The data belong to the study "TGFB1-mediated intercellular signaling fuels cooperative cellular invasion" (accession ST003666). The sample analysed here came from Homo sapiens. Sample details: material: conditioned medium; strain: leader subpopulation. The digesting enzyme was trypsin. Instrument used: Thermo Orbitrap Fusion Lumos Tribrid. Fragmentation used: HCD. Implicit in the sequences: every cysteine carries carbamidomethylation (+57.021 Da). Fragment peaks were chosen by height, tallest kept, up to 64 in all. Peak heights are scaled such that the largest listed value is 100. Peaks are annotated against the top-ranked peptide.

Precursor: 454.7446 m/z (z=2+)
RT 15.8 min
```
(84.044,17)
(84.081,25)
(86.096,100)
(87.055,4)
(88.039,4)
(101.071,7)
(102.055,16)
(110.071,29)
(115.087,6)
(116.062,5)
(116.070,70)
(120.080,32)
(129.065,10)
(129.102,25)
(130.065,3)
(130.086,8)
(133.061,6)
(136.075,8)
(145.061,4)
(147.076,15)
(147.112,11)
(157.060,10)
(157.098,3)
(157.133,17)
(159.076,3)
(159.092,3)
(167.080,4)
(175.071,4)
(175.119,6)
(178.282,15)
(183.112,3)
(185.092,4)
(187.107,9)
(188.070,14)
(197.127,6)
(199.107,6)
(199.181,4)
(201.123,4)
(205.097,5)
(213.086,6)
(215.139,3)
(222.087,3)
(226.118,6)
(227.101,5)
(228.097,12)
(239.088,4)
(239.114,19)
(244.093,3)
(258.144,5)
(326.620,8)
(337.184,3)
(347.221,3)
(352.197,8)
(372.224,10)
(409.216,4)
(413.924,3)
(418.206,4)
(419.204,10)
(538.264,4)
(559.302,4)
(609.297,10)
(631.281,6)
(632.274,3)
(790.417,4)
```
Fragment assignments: 116.070 y1 +P; 187.107 y2 +A; 239.114 b2 +TH; 352.197 b3 +L; 409.216 b4 +G; 538.264 b5 +E; 609.297 b6 +A; 84.044 E-H2O immonium; 86.096 L/I immonium; 102.055 E immonium; 110.071 H immonium
Interpretation: THLGEALAP
Assignment confidence: 0.99
Other possibilities: -
Chemical formula: C40H65N11O13 | Calculated mass: 907.4763 Da | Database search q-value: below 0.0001 | Protein's organism: Homo sapiens | Cleavage: one end was not made by the enzyme